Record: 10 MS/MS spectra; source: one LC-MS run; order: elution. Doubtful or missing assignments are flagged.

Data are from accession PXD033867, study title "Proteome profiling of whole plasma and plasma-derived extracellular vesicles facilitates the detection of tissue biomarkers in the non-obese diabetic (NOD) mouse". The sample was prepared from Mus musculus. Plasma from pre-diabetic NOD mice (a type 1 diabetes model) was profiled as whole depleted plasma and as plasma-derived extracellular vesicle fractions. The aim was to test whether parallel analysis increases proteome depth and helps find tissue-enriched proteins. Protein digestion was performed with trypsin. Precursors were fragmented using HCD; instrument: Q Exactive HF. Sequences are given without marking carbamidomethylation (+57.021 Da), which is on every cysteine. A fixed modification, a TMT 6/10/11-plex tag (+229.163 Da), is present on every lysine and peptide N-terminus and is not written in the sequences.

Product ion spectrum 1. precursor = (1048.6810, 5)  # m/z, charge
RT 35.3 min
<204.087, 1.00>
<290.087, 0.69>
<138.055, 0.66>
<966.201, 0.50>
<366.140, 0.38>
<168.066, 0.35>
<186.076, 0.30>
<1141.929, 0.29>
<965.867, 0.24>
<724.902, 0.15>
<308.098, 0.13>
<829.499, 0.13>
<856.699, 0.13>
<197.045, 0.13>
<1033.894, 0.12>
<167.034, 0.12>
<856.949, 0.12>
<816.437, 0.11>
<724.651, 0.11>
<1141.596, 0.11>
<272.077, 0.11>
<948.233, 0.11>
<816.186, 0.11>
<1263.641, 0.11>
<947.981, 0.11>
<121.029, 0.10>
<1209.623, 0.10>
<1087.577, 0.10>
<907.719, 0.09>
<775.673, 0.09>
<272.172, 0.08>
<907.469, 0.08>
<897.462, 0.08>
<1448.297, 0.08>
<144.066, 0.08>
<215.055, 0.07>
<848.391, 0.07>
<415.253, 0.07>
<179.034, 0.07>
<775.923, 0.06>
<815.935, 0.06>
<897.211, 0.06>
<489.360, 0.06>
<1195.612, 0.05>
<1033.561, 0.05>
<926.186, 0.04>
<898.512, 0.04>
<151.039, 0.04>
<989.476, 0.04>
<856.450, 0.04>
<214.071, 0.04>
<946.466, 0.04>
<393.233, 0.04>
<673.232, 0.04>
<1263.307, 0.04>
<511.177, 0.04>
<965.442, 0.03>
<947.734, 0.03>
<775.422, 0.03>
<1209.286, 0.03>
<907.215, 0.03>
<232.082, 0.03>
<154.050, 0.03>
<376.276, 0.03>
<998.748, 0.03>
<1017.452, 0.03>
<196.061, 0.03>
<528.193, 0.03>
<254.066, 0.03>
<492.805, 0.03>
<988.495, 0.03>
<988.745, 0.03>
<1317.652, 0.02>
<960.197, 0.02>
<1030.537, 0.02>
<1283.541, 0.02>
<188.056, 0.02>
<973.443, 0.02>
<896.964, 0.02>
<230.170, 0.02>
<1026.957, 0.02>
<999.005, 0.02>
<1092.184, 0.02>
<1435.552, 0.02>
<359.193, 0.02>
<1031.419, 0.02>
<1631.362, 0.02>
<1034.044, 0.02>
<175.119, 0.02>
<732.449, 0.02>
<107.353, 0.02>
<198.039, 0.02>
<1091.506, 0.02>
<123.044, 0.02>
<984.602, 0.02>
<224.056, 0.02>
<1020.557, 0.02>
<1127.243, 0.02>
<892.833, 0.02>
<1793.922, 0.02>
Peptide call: YPHKPEINSTTHPGADLK with an N-glycan of about 2545 Da, composition not settled, taking the precursor as the M+2 isotope peak - very likely, 90%
Measured neutral mass: 5238.369 Da
Fragment ions: 376.276 [y1] | 489.360 [y2] | 732.449 [y5] | 829.499 [y6] | 415.253 [y6++] | 393.233 [b1] | 984.602 [b4] | 492.805 [b4++] | 138.055 [ox HexNAc fragment] | 144.066 [ox HexNAc fragment] | 168.066 [ox HexNAc-2H2O] | 186.076 [ox HexNAc-H2O] | 204.087 [ox HexNAc] | 290.087 [ox NeuGc-H2O] | 308.098 [ox NeuGc] | 366.140 [ox HexHexNAc] | 528.193 [ox Hex2HexNAc] | 724.651 [Y1++++] | 775.422 [Y2++++] | 815.935 [Y3++++] | 856.450 [Y4++++] | 896.964 [Y5++++] | 965.867 [Y1+++] | 1033.561 [Y2+++] | 1087.577 [Y3+++] | 1141.596 [Y4+++] | 1195.612 [Y5+++] | 1448.297 [Y1++] | 230.170 [whole tag] | 724.902 [Y1++++ iso1] | 775.673 [Y2++++ iso1] | 775.923 [Y2++++ iso2] | 816.186 [Y3++++ iso1] | 816.437 [Y3++++ iso2] | 856.699 [Y4++++ iso1] | 856.949 [Y4++++ iso2] | 897.211 [Y5++++ iso1] | 897.462 [Y5++++ iso2] | 966.201 [Y1+++ iso1] | 1033.894 [Y2+++ iso1] | 1141.929 [Y4+++ iso1]

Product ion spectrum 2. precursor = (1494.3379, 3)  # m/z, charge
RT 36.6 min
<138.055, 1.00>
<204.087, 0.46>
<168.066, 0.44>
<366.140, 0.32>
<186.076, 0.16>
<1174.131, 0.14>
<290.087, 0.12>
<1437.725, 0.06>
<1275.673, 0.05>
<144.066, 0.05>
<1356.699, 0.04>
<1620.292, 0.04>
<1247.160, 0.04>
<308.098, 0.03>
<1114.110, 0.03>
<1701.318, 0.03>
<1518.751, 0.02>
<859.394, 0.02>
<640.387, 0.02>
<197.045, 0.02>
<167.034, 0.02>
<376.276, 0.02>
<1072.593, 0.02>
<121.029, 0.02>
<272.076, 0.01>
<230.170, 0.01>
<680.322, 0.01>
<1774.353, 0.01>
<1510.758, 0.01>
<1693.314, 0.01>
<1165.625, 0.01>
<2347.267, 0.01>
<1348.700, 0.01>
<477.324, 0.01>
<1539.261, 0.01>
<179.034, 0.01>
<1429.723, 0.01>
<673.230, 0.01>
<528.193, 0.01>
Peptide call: TIEQERNASFVYTK with an N-glycan of about 2337 Da, composition not settled - very likely, 90%
Measured neutral mass: 4479.992 Da
Fragment ions: 376.276 [y1] | 477.324 [y2] | 640.387 [y3] | 138.055 [ox HexNAc fragment] | 144.066 [ox HexNAc fragment] | 168.066 [ox HexNAc-2H2O] | 186.076 [ox HexNAc-H2O] | 204.087 [ox HexNAc] | 366.140 [ox HexHexNAc] | 528.193 [ox Hex2HexNAc] | 1072.593 [Y0++] | 1174.131 [Y1++] | 1247.160 [Y1+Fuc++] | 1275.673 [Y2++] | 1348.700 [Y2+Fuc++] | 1356.699 [Y3++] | 1437.725 [Y4++] | 1518.751 [Y5++] | 2347.267 [Y1] | 230.170 [whole tag]

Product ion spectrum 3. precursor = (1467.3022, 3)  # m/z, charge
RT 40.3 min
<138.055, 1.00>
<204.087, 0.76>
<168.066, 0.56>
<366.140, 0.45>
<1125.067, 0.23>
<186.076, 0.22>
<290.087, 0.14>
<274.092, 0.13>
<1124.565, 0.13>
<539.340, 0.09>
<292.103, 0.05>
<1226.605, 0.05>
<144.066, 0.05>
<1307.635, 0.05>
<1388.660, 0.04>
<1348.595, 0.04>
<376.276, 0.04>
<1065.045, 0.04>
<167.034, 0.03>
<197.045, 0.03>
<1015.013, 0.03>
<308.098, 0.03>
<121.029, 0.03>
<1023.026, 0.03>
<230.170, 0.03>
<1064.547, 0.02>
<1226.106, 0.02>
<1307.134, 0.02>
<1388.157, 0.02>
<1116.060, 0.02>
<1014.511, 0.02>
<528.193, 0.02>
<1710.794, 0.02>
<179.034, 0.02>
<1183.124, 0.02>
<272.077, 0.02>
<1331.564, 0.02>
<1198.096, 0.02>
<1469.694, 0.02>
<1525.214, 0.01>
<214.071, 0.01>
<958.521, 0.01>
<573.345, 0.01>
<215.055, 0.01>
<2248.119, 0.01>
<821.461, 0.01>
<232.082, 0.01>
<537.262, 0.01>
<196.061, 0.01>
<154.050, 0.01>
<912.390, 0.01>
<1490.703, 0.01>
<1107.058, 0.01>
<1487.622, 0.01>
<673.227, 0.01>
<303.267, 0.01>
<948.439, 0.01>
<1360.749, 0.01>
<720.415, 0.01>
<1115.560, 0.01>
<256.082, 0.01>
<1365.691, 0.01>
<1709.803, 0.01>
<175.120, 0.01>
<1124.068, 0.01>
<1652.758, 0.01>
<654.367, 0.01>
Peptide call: LTEFTHNSTMDYK with an N-glycan of about 2353 Da, composition not settled, taking the precursor as the M+2 isotope peak - very likely, 90%
Measured neutral mass: 4398.885 Da
Fragment ions: 376.276 [y1] | 539.340 [y2] | 654.367 [y3] | 573.345 [b3] | 720.415 [b4] | 821.461 [b5] | 958.521 [b6] | 1307.635 [y9-H2O] | 1652.758 [b12-NH3] | 138.055 [ox HexNAc fragment] | 144.066 [ox HexNAc fragment] | 168.066 [ox HexNAc-2H2O] | 186.076 [ox HexNAc-H2O] | 204.087 [ox HexNAc] | 366.140 [ox HexHexNAc] | 528.193 [ox Hex2HexNAc] | 1023.026 [Y0++] | 1124.565 [Y1++] | 1226.106 [Y2++] | 1307.134 [Y3++] | 1388.157 [Y4++] | 2248.119 [Y1] | 230.170 [whole tag] | 1125.067 [Y1++ iso1] | 1226.605 [Y2++ iso1] | 1388.660 [Y4++ iso1]

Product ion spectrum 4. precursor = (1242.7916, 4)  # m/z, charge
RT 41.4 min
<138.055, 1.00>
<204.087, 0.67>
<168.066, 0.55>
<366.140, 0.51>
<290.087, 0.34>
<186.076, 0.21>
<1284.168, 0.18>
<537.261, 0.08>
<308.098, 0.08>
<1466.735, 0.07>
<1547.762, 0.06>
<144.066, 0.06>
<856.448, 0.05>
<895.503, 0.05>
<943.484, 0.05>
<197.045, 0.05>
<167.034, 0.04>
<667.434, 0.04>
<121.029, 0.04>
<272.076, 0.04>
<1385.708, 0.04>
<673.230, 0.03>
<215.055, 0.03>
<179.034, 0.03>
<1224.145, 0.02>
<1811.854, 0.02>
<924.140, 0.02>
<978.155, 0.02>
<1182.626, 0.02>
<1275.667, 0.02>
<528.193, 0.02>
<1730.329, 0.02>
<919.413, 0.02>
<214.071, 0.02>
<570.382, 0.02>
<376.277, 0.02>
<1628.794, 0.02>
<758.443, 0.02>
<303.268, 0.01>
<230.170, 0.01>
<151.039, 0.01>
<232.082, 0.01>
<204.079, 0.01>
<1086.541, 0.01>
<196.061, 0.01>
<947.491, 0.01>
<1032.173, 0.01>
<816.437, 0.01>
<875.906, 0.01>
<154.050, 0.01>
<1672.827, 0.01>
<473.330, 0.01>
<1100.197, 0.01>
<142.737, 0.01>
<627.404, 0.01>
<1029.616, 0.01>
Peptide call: no peptide assigned
Measured neutral mass: 4967.137 Da

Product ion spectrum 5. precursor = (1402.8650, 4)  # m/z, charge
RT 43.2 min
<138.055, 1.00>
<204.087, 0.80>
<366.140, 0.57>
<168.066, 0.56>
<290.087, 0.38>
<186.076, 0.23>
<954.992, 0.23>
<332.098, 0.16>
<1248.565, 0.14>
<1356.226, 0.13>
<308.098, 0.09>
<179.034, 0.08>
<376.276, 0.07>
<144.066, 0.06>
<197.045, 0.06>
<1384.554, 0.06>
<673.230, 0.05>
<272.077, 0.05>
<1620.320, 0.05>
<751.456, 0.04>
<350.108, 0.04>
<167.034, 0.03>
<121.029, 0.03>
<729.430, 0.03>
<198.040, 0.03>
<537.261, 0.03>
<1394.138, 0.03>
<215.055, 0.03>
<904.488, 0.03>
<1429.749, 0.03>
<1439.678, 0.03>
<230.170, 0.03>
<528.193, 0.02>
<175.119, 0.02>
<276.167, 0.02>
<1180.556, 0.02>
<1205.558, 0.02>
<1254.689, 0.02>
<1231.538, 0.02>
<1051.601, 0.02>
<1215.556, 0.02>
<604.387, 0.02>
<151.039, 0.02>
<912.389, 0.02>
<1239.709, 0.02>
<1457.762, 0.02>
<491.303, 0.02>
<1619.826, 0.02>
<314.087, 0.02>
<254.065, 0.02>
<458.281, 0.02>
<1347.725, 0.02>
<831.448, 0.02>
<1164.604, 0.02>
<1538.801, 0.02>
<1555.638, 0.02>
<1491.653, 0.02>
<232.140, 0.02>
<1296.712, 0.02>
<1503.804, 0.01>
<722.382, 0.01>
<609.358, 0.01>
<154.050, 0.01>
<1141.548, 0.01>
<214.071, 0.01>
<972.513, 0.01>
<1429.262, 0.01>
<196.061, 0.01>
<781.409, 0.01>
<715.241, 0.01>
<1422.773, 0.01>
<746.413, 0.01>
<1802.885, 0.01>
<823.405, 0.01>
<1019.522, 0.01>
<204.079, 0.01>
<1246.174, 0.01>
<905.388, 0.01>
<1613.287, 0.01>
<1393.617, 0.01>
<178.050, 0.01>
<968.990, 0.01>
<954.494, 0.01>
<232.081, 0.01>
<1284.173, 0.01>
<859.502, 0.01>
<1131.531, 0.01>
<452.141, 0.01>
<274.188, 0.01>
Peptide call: ELHHLQEQNVSNVFLDK carrying about 3098 Da of N-glycan of unsettled composition, taking the precursor as the M+2 isotope peak - very likely, 90%
Measured neutral mass: 5607.431 Da
Fragment ions: 376.276 [y1] | 491.303 [y2] | 604.387 [y3] | 751.456 [y4] | 1051.601 [y7] | 609.358 [b3] | 746.413 [b4] | 859.502 [b5] | 1457.762 [b10] | 1503.804 [y11-H2O] | 138.055 [ox HexNAc fragment] | 144.066 [ox HexNAc fragment] | 168.066 [ox HexNAc-2H2O] | 186.076 [ox HexNAc-H2O] | 204.087 [ox HexNAc] | 366.140 [ox HexHexNAc] | 528.193 [ox Hex2HexNAc] | 904.488 [Y1+++] | 1254.689 [Y0++] | 1356.226 [Y1++] | 1429.262 [Y1+Fuc++] | 1538.801 [Y3++] | 1619.826 [Y4++] | 230.170 [whole tag] | 1620.320 [Y4++ iso1]

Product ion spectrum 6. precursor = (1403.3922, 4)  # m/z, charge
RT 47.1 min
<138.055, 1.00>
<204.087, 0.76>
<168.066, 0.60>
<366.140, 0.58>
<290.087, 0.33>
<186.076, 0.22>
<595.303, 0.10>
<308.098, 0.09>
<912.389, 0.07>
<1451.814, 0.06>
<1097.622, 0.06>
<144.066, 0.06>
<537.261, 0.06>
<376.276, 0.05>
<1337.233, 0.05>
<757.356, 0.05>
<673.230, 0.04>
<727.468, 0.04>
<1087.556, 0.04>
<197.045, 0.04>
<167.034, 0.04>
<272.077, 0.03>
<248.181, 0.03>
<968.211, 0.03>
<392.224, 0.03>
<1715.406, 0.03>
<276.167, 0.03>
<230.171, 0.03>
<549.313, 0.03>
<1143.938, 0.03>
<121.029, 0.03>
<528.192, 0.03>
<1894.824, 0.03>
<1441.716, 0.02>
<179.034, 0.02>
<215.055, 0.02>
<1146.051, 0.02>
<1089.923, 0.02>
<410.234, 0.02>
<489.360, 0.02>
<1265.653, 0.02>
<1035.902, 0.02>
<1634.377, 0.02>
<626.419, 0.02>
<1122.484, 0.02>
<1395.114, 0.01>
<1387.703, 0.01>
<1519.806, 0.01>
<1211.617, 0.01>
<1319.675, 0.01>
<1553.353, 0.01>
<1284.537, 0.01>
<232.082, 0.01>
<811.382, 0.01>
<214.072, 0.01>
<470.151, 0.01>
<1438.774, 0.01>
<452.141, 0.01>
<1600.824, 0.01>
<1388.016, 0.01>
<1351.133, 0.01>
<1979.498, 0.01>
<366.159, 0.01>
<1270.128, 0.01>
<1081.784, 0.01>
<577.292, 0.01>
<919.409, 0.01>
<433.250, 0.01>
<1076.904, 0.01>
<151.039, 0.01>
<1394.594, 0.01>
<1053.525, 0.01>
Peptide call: VNLSFPSAQSLPASDTHLK with an N-glycan of about 3139 Da, composition not settled, taking the precursor as the M+1 isotope peak - very likely, 90%
Measured neutral mass: 5609.540 Da
Fragment ions: 376.276 [y1] | 489.360 [y2] | 626.419 [y3] | 727.468 [y4] | 1097.622 [y8] | 549.313 [y8++] | 433.250 [y10+++] | 138.055 [ox HexNAc fragment] | 144.066 [ox HexNAc fragment] | 168.066 [ox HexNAc-2H2O] | 186.076 [ox HexNAc-H2O] | 204.087 [ox HexNAc] | 366.140 [ox HexHexNAc] | 528.192 [ox Hex2HexNAc] | 1337.233 [Y1++] | 1438.774 [Y2++] | 1519.806 [Y3++] | 1600.824 [Y4++] | 230.171 [whole tag]

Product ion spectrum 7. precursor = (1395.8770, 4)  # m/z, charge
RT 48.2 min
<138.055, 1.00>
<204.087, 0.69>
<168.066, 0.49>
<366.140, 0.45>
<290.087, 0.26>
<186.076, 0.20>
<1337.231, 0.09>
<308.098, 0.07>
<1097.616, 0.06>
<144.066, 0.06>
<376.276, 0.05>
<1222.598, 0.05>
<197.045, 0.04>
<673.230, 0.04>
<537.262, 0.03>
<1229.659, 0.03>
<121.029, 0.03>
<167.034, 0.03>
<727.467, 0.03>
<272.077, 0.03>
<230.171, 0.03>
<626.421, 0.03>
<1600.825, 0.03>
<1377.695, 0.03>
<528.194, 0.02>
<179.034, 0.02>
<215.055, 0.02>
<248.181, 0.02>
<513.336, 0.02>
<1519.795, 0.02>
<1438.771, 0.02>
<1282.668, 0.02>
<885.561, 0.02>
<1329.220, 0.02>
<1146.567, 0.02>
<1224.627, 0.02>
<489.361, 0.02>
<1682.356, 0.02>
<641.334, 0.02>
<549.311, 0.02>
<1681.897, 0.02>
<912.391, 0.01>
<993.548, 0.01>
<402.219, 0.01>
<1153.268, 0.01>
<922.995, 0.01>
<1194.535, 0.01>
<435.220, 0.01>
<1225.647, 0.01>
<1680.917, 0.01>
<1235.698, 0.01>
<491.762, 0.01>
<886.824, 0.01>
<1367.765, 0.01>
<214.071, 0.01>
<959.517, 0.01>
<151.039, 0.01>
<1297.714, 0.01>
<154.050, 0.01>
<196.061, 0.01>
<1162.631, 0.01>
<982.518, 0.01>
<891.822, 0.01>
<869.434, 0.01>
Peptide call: unassigned
Measured neutral mass: 5579.479 Da

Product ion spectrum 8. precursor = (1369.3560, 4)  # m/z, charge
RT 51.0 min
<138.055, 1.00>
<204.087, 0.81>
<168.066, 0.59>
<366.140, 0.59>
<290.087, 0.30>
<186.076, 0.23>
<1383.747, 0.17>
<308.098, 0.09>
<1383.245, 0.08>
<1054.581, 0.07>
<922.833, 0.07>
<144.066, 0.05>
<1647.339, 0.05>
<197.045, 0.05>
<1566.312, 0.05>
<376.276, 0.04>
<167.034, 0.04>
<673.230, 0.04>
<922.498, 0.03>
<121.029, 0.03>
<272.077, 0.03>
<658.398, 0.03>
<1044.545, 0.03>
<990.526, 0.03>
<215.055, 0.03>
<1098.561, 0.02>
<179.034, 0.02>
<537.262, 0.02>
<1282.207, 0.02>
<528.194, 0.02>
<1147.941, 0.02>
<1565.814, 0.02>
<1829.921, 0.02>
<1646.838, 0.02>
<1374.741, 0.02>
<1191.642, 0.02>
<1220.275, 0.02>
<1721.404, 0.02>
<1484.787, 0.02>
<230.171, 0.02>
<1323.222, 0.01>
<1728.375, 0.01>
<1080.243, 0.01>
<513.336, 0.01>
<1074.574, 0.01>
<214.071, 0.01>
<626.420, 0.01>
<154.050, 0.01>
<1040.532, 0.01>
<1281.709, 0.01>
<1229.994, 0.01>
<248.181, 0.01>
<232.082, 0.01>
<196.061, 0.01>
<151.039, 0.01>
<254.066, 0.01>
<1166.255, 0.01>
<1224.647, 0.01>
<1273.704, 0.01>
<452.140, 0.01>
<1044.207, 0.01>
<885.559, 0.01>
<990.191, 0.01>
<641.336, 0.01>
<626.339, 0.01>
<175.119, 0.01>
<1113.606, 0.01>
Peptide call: LSLDSNNLTALHPALFHNLSR, glycosylated (about 2910 Da of glycan, composition uncertain), taking the precursor as the M+2 isotope peak - very likely, 90%
Measured neutral mass: 5473.395 Da
Fragment ions: 175.119 [y1] | 626.339 [y5] | 1054.581 [y9] | 1191.642 [y10] | 658.398 [b4] | 138.055 [ox HexNAc fragment] | 144.066 [ox HexNAc fragment] | 168.066 [ox HexNAc-2H2O] | 186.076 [ox HexNAc-H2O] | 204.087 [ox HexNAc] | 290.087 [ox NeuGc-H2O] | 308.098 [ox NeuGc] | 366.140 [ox HexHexNAc] | 528.194 [ox Hex2HexNAc] | 922.498 [Y1+++] | 990.191 [Y2+++] | 1044.207 [Y3+++] | 1281.709 [Y0++] | 1383.245 [Y1++] | 1484.787 [Y2++] | 1565.814 [Y3++] | 1646.838 [Y4++] | 230.171 [whole tag] | 922.833 [Y1+++ iso1] | 990.526 [Y2+++ iso1] | 1044.545 [Y3+++ iso1] | 1282.207 [Y0++ iso1] | 1383.747 [Y1++ iso1] | 1566.312 [Y3++ iso1] | 1647.339 [Y4++ iso1]

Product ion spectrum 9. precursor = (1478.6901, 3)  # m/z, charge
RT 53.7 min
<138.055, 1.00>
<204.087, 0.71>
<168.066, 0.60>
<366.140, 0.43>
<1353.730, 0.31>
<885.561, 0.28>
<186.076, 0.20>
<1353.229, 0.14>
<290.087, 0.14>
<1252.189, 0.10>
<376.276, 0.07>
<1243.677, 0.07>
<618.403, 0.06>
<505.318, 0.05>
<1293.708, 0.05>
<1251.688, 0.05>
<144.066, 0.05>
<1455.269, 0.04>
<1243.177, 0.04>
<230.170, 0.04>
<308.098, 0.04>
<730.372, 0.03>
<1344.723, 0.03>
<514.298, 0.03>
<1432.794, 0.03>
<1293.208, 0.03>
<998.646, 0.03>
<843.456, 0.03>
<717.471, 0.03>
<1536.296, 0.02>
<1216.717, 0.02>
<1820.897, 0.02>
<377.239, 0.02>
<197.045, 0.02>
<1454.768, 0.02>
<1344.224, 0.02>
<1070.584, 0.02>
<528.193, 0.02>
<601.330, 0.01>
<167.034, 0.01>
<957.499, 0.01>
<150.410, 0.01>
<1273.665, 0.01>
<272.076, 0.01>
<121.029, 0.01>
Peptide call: no confident match
Measured neutral mass: 4433.048 Da

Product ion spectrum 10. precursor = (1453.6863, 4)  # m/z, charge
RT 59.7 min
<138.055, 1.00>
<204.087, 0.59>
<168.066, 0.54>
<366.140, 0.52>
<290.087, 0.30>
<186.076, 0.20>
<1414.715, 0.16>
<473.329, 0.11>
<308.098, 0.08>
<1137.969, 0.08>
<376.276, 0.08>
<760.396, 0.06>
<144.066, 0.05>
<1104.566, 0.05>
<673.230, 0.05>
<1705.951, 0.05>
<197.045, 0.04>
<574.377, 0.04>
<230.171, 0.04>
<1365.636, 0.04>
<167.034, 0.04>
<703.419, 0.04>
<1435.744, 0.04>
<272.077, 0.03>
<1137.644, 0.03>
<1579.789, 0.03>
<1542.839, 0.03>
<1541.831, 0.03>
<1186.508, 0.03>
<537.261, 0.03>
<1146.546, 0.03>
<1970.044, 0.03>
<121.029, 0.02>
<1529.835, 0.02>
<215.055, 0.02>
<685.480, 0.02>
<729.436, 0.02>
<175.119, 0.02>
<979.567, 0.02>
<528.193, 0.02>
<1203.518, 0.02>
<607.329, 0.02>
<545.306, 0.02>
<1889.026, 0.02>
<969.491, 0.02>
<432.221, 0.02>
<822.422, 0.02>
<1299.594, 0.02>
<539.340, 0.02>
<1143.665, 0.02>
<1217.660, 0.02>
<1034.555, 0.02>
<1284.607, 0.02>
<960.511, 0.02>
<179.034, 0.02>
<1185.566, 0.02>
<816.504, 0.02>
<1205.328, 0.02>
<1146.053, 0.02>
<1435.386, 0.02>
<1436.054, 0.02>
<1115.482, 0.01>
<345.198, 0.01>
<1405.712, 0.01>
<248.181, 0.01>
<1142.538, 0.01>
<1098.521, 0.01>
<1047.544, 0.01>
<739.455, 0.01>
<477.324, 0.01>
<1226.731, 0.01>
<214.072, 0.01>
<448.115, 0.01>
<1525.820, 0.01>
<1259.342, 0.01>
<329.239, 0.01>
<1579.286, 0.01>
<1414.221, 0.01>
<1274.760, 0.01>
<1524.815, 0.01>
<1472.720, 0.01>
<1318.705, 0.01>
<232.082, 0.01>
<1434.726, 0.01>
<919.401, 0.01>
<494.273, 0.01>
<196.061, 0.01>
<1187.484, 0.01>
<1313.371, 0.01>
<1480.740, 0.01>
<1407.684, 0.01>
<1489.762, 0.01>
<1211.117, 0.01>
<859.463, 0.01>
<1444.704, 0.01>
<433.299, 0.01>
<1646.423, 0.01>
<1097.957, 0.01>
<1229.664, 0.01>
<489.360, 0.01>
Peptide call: VVSVDISFRPLN(HexNAc5Hex6NeuGc2)ETFPVVYIETPK isolated at M+2 - very likely, 90%
Measured neutral mass: 5810.716 Da (M+2 peak)
Fragment ions: 376.276 [y1] | 473.329 [y2] | 574.377 [y3] | 703.419 [y4] | 816.504 [y5] | 979.567 [y6] | 1274.760 [y9] | 329.239 [b1] | 729.436 [b5] | 138.055 [ox HexNAc fragment] | 144.066 [ox HexNAc fragment] | 168.066 [ox HexNAc-2H2O] | 186.076 [ox HexNAc-H2O] | 204.087 [ox HexNAc] | 290.087 [ox NeuGc-H2O] | 308.098 [ox NeuGc] | 366.140 [ox HexHexNAc] | 528.193 [ox Hex2HexNAc] | 1137.644 [Y1+++] | 1205.328 [Y2+++] | 1259.342 [Y3+++] | 1313.371 [Y4+++] | 1705.951 [Y1++] | 230.171 [whole tag] | 1137.969 [Y1+++ iso1]